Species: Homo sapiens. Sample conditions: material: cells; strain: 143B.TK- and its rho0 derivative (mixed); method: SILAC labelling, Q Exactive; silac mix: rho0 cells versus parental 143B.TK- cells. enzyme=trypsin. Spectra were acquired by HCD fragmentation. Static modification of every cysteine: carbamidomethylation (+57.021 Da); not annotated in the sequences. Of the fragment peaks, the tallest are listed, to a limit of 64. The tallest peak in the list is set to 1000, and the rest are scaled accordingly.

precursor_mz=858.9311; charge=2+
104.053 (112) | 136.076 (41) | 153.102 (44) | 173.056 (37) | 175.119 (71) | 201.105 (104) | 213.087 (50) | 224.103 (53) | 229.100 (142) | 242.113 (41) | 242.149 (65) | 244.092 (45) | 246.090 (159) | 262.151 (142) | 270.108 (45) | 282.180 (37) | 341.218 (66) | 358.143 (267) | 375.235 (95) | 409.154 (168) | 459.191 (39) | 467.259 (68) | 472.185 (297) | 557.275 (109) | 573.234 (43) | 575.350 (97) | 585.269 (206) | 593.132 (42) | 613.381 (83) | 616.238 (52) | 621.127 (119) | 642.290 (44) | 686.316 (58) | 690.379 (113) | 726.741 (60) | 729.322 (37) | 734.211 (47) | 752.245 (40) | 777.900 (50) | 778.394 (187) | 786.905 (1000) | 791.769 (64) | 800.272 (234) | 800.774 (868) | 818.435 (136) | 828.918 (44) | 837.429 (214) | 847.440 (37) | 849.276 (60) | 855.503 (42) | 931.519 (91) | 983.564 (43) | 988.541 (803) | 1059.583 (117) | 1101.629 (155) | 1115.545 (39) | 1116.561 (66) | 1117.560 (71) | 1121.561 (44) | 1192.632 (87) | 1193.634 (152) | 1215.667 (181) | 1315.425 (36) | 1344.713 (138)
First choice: (+43.01)-TPMENIGLQDSLLSR (99%)
Mods: carbamylation on the N-terminus
Chemical formula: C71H121N21O26S
Share of listed intensity explained: 57%
Cleavages seen: 13 of 14
Neutral mass: 1715.848 Da
Peak identities:
104.053,imm(M)
175.119,y1
201.105,PM-CO internal
224.103,b2-H2O
229.100,PM internal
242.113,b2
242.149,LQ internal
244.092,EN internal
262.151,y2
358.143,PME internal
375.235,y3
472.185,PMEN internal
575.350,y5
585.269,PMENI internal
616.238,b5
642.290,PMENIG internal
690.379,y6
729.322,b6
777.900,y14-H2O++
778.394,y14-NH3++
786.905,y14++
818.435,y7
931.519,y8
988.541,y9
1101.629,y10
1215.667,y11
1344.713,y12